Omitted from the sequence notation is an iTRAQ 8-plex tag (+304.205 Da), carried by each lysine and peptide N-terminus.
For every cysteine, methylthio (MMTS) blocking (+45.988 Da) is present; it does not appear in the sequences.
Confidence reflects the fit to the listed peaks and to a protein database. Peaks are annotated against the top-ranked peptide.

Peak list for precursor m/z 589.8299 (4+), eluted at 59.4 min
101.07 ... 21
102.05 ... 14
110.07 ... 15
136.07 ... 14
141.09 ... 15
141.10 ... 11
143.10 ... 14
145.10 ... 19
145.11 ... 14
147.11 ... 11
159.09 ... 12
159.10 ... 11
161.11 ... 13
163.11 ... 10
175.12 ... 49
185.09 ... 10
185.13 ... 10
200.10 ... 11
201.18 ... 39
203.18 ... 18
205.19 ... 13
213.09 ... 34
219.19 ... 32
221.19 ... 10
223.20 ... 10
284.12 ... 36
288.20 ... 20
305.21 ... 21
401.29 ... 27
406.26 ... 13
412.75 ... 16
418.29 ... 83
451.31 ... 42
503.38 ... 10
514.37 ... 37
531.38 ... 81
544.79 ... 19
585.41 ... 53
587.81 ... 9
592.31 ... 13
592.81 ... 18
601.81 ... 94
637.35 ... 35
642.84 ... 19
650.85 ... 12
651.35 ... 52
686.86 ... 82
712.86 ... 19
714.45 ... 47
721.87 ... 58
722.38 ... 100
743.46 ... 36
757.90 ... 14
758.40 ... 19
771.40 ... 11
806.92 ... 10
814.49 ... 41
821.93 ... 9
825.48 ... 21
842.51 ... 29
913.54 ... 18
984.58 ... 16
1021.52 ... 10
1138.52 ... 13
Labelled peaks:
- y1 +R, 175.12
- y2 +L, 288.20
- y3 +L, 401.29
- y4 +L, 514.37
- y5 +A, 585.41
- y6 +E, 714.45
- y7 +Q, 842.51
- y8 +A, 913.54
- y9 +A, 984.58
- b1 +T, 406.26
- b7++, 544.79
- b8++ +N, 601.81
- b9++ +V, 651.35
- b10++ +A, 686.86
- b11++ +A, 722.38
- b12++ +A, 757.90
- b13++ +Q, 821.93
- y7-NH3, 825.48
- y7-H2O++, 412.75
- b8-H2O++, 592.81
- b9-NH3++, 642.84
- int AL, 185.13
- int AQ, 200.10
- Imm-Q, 101.07
- Imm-E, 102.05
- Imm-W, 159.09
- intact tag, 305.21
- b12++ isotope, 758.40
Sequences that fit:
1. TWGGRPENVAAAQEALLLR, 0.99
Modifications: only the fixed ones
Bonds covered: 13 of 18
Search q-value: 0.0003
Order not fixed by the main ion series: W2-E7

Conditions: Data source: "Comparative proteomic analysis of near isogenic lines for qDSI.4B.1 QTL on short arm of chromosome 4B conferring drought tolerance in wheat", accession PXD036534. This one is from Triticum aestivum. Recorded for this sample: strain: near-isogenic line pair qDSI.4B.1-8; material: flag leaf; time: 7 days after anthesis; fraction: 8. Protein cleavage by trypsin. Instrument = Q Exactive HF.